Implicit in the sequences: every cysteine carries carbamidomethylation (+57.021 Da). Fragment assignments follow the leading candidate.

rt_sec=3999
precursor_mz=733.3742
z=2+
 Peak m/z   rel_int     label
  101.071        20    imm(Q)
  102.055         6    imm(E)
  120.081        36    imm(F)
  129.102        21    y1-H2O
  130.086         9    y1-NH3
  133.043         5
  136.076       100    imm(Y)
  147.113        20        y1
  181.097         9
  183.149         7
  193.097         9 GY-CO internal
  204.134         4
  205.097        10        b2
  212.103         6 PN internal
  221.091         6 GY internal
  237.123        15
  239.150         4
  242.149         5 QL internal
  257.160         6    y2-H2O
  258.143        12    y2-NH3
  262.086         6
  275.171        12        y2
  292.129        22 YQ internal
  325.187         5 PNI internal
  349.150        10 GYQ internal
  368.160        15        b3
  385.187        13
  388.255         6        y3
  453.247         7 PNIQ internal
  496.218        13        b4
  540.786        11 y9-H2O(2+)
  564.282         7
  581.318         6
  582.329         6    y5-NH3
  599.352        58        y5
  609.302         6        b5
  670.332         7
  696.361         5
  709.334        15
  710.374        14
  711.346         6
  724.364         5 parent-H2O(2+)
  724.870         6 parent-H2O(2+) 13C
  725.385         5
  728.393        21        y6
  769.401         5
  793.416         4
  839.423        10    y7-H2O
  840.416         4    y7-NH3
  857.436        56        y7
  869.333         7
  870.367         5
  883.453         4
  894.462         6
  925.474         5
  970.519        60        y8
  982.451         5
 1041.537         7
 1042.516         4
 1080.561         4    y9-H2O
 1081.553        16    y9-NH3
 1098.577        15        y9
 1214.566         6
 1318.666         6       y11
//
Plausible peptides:
1. FGYQLEEPNIQK (fairly high, 90%)
Modified residues: none
Elemental formula: C67H100N16O21
Calculated mass: 1464.7249 Da
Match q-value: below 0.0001
From protein: Lysosomal dipeptide transporter MFSD1 (DW712_02760, A0A415MYQ1)
Protein positions: 452-463
Species: Bacteroides intestinalis
Precursor neutral mass: 1464.734 Da
Stretches of unproven order: P8-N9
Probable second peptide in the scan: VRPAMDVNTTEICPTCFGK/3 at m/z 732.68, with y2 204.134, b6 670.332, y6 709.334, b7 769.401, y8 982.451

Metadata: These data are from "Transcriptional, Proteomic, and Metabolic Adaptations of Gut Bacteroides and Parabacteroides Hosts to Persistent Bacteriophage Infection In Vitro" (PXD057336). Proteolysis was carried out with trypsin. Acquisition details: instrument Orbitrap Exploris 480, fragmentation HCD.